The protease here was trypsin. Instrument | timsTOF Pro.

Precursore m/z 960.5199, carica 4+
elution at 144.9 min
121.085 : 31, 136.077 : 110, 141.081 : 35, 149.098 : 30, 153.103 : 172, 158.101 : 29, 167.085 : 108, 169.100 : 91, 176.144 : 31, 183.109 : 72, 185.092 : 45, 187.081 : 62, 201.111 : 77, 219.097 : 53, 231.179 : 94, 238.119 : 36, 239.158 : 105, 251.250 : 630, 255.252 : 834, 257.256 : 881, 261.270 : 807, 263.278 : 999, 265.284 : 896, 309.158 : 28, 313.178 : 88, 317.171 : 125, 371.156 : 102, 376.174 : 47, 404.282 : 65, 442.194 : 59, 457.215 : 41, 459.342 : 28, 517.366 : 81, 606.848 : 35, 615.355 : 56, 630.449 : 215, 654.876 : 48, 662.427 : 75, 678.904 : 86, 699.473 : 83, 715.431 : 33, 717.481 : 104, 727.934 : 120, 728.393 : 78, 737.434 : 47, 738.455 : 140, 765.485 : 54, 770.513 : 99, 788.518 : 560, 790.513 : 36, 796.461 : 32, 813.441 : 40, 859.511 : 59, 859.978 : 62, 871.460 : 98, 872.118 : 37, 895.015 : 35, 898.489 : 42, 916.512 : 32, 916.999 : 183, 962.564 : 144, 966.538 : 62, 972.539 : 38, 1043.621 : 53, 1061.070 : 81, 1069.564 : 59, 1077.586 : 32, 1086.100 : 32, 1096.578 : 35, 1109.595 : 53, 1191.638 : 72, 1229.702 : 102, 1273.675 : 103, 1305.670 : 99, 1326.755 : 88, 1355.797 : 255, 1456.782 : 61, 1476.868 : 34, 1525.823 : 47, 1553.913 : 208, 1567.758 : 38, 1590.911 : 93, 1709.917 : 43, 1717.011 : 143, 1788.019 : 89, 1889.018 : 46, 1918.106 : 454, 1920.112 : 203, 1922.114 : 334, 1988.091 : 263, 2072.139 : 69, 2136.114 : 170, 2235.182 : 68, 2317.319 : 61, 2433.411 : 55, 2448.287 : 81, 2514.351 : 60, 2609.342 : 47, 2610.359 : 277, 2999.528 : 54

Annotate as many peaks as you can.
y4+ 765.485 | y8+ 1590.911 | y9++ 859.978 | y10++ 916.999 | y11++ 966.538 | y13+ 2136.114 | y14+ 2235.182 | y15++ 1191.638 | y17+ 2610.359 | y17++ 1305.670 | b1+ 404.282 | b2+ 517.366 | b3+ 630.449 | b4+ 717.481 | b5+ 788.518 | b10+ 1229.702 | b11+ 1326.755 | y14-NH3++ 1109.595 | y17-CH4SO++ 1273.675 | b4-H2O+ 699.473 | b5-H2O+ 770.513 | imm(Y) 136.077

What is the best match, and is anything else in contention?
[TMTpro]-VIISAPSADAPMFVM[Oxidation]GVNQDK[TMTpro]YDNSLK[TMTpro], probability 98%